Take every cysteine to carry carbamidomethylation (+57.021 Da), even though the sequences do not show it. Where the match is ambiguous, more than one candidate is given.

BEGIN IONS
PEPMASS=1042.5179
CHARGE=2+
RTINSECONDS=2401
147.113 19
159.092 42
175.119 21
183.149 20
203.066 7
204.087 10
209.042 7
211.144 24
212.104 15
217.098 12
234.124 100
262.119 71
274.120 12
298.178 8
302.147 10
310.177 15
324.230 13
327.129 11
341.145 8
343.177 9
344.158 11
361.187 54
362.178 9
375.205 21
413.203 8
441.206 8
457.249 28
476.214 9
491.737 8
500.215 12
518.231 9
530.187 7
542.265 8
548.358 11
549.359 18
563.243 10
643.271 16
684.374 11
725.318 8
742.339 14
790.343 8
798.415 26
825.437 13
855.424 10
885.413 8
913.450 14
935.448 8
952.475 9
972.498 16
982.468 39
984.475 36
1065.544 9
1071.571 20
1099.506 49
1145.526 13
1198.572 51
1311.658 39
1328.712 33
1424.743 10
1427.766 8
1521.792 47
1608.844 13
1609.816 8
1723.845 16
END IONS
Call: NFVDSPIIVDADNNIFYK
Reliability: 0.99
Elemental formula: C96H142N22O30
Monoisotopic mass: 2083.0262 Da
Mass error: -2.4 ppm
Bond coverage: 15 of 17
Fragment assignments: y1 = 147.11, y2 = 310.18, y3 = 457.25, y5 = 684.37, y6 = 798.42, y7 = 913.45, y8 = 984.48, y9 = 1099.51, y10 = 1198.57, y11 = 1311.66, y12 = 1424.74, y13 = 1521.79, y14 = 1608.84, y15 = 1723.85, b2 = 262.12, b3 = 361.19, b4 = 476.21, b5 = 563.24, b3-H2O = 343.18, b3-NH3 = 344.16, b6-NH3 = 643.27, a2 = 234.12, PI-CO internal = 183.15, DS internal = 203.07, PI internal = 211.14, SPI internal = 298.18, PII internal = 324.23, NIF internal = 375.21, DSPI internal = 413.20

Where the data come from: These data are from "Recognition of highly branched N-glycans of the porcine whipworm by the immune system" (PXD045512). The sample was sourced from Trichuris suis. The peptides come from proteins digested with trypsin. Data acquired on Q Exactive.